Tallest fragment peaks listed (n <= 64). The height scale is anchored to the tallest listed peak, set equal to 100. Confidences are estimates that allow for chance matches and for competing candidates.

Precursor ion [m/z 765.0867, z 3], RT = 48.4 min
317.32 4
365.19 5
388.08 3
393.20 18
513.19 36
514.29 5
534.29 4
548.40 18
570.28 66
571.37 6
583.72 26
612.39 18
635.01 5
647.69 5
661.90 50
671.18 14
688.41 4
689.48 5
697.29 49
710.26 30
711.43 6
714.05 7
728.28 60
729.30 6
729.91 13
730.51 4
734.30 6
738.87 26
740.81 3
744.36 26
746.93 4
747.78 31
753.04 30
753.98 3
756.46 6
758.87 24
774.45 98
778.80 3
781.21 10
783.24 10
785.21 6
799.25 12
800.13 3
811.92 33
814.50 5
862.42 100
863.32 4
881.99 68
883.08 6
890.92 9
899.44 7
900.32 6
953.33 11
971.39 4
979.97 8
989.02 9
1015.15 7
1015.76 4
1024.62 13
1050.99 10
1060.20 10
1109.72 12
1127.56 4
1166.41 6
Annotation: 513.19 [y5+] | 570.28 [y6+ +G] | 671.18 [y7+ +T] | 728.28 [y8+ +G] | 799.25 [y9+ +A] | 971.39 [y11+ +AT] | 1127.56 [y13+ +GV] | 388.08 [b2+ +[+229.1629]-AS] | 785.21 [b7+] | 393.20 [b7++] | 899.44 [b9+ +GG] | 548.40 [b11++ +PV] | 1166.41 [b12+ +A] | 583.72 [b12++] | 612.39 [b13++ +G] | 661.90 [b14++ +V] | 697.29 [b15++ +A] | 747.78 [b16++ +T] | 783.24 [b17++ +A] | 811.92 [b18++ +G] | 862.42 [b19++ +T] | 890.92 [b20++ +G] | 989.02 [b22++ +PV] | 1024.62 [b23++ +A] | 1060.20 [b24++ +A] | 738.87 [b16-H2O++] | 774.45 [b17-H2O++] | 881.99 [b20-H2O++] | 979.97 [b22-H2O++] | 1050.99 [b24-H2O++] | 781.21 [y9-H2O+ or y19-H2O++] | 953.33 [y23++ or y11-H2O+] | 514.29 [y5+ isotope] | 571.37 [y6+ isotope] | 729.30 [y8+ isotope] | 800.13 [y9+ isotope]
Possible peptides:
1. [+229.1629]-ASPAGTAGGPVAGVATAGTGPVAAR, confident
PTMs: a TMT 6/10/11-plex tag on the N-terminus; Monoisotopic mass: 2292.2389 Da; Precursor mass error: -0.3 ppm; Matched intensity: 78%; Bonds covered: 16 of 24; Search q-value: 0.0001; Source protein: Transcription initiation factor TFIID subunit 10 (Taf10, Q8K0H5); Protein positions: 43-67; Measured neutral mass: 2292.238 Da

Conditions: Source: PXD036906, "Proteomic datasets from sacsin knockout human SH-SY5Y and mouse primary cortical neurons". Sampled organism(s): Mus musculus. Proteolysis: trypsin. Dissociation method: CID. Fragments were measured at unit resolution, so match them within 0.5 m/z.